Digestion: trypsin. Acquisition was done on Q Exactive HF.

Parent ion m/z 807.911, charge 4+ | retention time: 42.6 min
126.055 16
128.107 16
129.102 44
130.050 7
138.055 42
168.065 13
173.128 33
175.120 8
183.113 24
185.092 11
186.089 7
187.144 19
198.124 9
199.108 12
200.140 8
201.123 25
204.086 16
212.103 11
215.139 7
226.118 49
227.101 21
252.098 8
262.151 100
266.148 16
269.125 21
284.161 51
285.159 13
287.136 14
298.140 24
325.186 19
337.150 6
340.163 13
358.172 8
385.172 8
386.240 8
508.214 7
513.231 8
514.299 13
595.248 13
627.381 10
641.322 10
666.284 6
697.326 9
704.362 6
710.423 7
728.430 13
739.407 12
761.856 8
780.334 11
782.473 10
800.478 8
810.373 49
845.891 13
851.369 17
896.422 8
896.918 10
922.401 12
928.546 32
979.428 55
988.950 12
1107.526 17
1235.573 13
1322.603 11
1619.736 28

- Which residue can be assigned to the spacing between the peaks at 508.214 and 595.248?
  The residue matching the gap of 87.034 is serine (S), residue mass 87.032.

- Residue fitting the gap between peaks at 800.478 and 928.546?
  The gap amounts to 128.068; the matching residue is glutamine (Q) at residue mass 128.059.

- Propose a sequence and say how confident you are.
  VTTLGTKVQPQVGQTAPEASGAKGAANASMDSR
Chance of being right: 99%

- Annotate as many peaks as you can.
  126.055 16 none
128.107 16 none
129.102 44 none
130.050 7 none
138.055 42 none
168.065 13 none
173.128 33 a2
175.120 8 y1
183.113 24 b2-18
185.092 11 none
186.089 7 none
187.144 19 internal TL-28
198.124 9 internal QP-28
199.108 12 internal PE-28
200.140 8 internal AK
201.123 25 b2
204.086 16 none
212.103 11 none
215.139 7 internal TL
226.118 49 internal QP
227.101 21 internal PE
252.098 8 none
262.151 100 y2
266.148 16 none
269.125 21 internal GQT-18
284.161 51 b3-18
285.159 13 none
287.136 14 internal GQT
298.140 24 internal APE
325.186 19 internal VQP
337.150 6 none
340.163 13 none
358.172 8 internal GQTA
385.172 8 internal PEAS
386.240 8 internal GTKV
508.214 7 y4
513.231 8 internal PEASGA
514.299 13 none
595.248 13 y5
627.381 10 none
641.322 10 none
666.284 6 y6
697.326 9 y15^2+
704.362 6 none
710.423 7 none
728.430 13 none
739.407 12 none
761.856 8 y16^2+
780.334 11 y7
782.473 10 b8-18
800.478 8 b8
810.373 49 y17^2+
845.891 13 y18^2+
851.369 17 y8
896.422 8 y19^2+
896.918 10 y19^2+ isotope
922.401 12 y9
928.546 32 b9
979.428 55 y10
988.950 12 y21^2+
1107.526 17 y11
1235.573 13 y13
1322.603 11 y14
1619.736 28 y17

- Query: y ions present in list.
  y1, y2, y4, y5, y6, y7, y8, y9, y10, y11, y13, y14, y15, y16, y17, y18, y19 and y21.